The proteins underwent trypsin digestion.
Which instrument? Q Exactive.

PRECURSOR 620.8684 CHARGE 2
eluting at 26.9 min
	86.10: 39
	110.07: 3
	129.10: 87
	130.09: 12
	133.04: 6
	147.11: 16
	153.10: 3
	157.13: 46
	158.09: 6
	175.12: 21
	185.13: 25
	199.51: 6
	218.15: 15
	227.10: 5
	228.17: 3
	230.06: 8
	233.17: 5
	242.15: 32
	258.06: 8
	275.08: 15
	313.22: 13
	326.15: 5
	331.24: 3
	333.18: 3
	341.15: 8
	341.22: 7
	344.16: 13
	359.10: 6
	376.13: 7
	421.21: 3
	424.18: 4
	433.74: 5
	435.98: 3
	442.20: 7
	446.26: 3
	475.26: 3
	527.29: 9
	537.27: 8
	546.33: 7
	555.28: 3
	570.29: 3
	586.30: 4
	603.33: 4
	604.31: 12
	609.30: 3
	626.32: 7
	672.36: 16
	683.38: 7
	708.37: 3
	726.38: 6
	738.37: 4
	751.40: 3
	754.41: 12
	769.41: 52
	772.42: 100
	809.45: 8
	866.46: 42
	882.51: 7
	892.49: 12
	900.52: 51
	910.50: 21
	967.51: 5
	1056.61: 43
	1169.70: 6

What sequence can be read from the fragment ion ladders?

The precursor m/z of 620.8684 at charge 2+ translates to a neutral mass of 1239.722 Da.

y fragments, read from the C-terminus, starting with one water and one proton (19.018):
y1 147.11: +128.09 = K
y2 218.15: +71.04 = A
y3 331.24: +113.09 = L/I
y5 546.33: +215.09 = a gap that could be N + T, or Q + S
y7 772.42: +226.09 = a gap that could be E + P
y8 900.52: +128.10 = K
y ion 1056.61: +156.09 = a gap that could be R, or G + V
y ion 1169.70: +113.09 = L/I
End of the y ladder to MH+: 71.03 = A

b series | from N-terminus | start H+ (1.007):
b2 185.13: +184.12 = a gap that could be A + L/I
b3 242.15: +57.02 = G
b4 341.22: +99.07 = V
b ion 809.45: +468.23 = an open gap
b ion 910.50: +101.05 = T
Taking water and the last b ion from MH+ leaves 312.22 = perhaps R + R

b 809.45 plus y 546.33 differs from the neutral mass plus two protons by 114.04 = N

From these steps alone: ALGVK[226.09]NTLAK. Read L as L or I.

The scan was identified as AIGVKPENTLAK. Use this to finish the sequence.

226.09: PE, 226.095 by calculation
Calculated mass 1239.719 Da; observed 1239.722 Da.

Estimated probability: 99%
Matched peaks: imm L/I at 86.10 | y1-H2O at 129.10 | y1-NH3 at 130.09 | y1 at 147.11 | a2 at 157.13 | b2 at 185.13 | y2 at 218.15 | internal PE at 227.10 | internal VK at 228.17 | b3 at 242.15 | y3-H2O at 313.22 | y3 at 331.24 | internal PEN at 341.15 | b4 at 341.22 | internal PENT at 442.20 | y5 at 546.33 | internal PENTL at 555.28 | internal PENTLA at 626.32 | y7-H2O at 754.41 | y7 at 772.42 | b8 at 809.45 | y8-H2O at 882.51 | b9-H2O at 892.49 | y8 at 900.52 | b9 at 910.50 | y10 at 1056.61 | y11 at 1169.70